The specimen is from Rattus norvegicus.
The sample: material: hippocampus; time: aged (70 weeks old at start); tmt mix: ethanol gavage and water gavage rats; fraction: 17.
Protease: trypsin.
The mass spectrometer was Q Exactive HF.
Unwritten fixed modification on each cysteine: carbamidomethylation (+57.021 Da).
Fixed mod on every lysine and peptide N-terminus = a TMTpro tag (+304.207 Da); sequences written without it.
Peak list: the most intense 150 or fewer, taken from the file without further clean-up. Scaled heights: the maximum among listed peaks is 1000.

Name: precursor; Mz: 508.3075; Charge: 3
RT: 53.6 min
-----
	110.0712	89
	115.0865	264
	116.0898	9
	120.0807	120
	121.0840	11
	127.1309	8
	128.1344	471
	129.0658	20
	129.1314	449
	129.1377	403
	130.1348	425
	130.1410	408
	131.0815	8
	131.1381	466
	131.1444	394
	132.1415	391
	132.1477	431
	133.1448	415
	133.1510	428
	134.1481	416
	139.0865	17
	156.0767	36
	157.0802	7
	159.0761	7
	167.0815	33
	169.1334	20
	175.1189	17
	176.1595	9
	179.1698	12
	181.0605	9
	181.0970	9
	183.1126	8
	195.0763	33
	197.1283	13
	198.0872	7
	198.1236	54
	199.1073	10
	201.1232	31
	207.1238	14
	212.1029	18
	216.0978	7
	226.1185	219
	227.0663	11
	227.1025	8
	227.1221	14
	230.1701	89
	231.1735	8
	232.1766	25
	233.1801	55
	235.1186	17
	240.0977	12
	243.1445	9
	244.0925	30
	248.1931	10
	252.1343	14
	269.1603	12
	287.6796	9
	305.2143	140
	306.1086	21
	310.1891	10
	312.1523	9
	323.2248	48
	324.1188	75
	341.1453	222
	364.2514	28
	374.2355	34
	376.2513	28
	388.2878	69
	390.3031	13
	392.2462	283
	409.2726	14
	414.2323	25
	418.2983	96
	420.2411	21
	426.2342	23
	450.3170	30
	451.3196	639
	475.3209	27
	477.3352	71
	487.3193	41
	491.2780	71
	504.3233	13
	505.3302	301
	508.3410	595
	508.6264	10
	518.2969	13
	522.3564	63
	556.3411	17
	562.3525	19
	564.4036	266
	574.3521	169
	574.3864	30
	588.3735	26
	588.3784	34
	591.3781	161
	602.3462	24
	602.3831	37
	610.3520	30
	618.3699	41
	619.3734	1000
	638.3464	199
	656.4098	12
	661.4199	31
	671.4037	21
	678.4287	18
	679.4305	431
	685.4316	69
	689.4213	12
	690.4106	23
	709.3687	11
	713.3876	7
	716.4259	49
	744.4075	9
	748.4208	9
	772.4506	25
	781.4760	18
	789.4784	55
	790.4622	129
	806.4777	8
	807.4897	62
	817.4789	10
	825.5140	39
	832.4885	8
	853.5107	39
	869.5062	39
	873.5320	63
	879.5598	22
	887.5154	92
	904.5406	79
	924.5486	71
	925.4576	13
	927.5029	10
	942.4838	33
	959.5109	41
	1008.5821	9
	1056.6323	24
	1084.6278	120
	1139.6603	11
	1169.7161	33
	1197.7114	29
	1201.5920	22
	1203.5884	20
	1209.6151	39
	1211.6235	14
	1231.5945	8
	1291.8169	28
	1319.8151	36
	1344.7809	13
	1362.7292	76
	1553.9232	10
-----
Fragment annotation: 451.32 y1, 564.40 y2, 679.43 y3, 807.49 y4, 904.54 y5, 392.25 b1, 505.33 b2, 619.37 b3, 716.43 b4, 959.51 b6, 661.42 y3-H2O, 789.48 y4-H2O, 790.46 y4-NH3, 887.52 y5-NH3, 487.32 b2-H2O, 602.35 b3-NH3, 942.48 b6-NH3, 364.25 a1, 477.34 a2, 591.38 a3, 198.12 internal PQ-CO, 212.10 internal NP, 216.10 internal QD-CO, 226.12 internal PQ, 244.09 internal QD, 341.15 internal PQD, 305.21 intact tag, 127.13 reporter ion, 128.13 reporter ion, 129.13 reporter ion, 129.14 reporter ion, 130.13 reporter ion, 130.14 reporter ion, 131.14 reporter ion, 131.14 reporter ion, 132.14 reporter ion, 132.15 reporter ion, 133.14 reporter ion, 133.15 reporter ion, 134.15 reporter ion, 227.12 internal PQ+i
Best hit: SLNPQDIK [99%]
Formula: C55[13C]14H117N13[15N]4O20 | Monoisotopic mass: 1521.9012 Da | Explained intensity: 70% | Backbone bonds with an ion: 7 of 7 | Order not shown by the fragments: none